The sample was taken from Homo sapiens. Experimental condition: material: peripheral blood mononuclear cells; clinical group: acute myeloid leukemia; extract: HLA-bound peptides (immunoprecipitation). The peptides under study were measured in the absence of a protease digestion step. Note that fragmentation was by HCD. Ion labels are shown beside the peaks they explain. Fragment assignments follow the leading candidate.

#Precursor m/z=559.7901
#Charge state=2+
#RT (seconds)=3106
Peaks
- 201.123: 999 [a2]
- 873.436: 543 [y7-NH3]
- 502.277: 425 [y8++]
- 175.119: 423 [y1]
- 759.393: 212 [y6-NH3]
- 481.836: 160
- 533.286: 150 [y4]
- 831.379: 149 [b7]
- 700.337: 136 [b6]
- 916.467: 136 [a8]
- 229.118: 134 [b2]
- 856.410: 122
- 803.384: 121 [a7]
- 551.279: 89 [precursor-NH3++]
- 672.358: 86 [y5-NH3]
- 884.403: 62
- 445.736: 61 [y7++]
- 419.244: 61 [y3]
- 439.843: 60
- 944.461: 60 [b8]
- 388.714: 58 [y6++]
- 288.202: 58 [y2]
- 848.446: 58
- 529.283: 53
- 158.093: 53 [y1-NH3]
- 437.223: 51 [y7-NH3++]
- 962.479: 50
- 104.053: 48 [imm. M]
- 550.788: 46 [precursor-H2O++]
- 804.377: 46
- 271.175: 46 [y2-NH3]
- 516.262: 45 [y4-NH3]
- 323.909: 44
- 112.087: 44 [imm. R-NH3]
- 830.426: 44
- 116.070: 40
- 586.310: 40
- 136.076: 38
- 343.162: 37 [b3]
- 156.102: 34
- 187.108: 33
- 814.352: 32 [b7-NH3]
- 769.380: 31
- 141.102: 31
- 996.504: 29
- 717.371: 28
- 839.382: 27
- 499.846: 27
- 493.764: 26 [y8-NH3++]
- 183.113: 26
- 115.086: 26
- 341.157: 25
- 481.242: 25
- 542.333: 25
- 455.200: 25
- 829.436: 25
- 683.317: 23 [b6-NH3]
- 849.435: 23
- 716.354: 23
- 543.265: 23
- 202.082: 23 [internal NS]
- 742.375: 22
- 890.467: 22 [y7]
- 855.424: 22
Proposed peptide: DINSRNMIR
Probability: 0.99
Mods: none
Elemental formula: C44H79N17O15S
Monoisotopic mass: 1117.5662 Da
Intensity explained: 77%
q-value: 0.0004
Protein: Chromodomain-helicase-DNA-binding protein 1 (CHD1, O14646)
Position in protein: 564-572
Protein's organism: Homo sapiens